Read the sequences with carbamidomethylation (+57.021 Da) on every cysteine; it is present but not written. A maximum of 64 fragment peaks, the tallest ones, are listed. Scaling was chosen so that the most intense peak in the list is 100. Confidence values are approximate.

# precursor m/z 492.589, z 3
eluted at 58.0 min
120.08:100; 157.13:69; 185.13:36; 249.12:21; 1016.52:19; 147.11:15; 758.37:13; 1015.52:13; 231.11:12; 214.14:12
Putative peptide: LAEFGTVYRYEK
Match confidence: fairly high
Matched intensity: 80% | Backbone bonds with an ion: 4 of 11 | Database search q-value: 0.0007 | Protein match: Threonine--tRNA ligase (thrS, A0AAD3X8C7) | Location: 369-380 | Stretches of unproven order: L1-A2, E3-F4, G5-V7, Y8-E11
Fragment assignments: immonium F 120.08, a2 157.13, b2 185.13, y1 147.11, y5 758.37, y8 1015.52

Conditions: Species of origin: Microbacterium sp. The sample: strain: Viu2A. Peptides were produced with trypsin as the protease. Analysis was carried out on Q Exactive HF.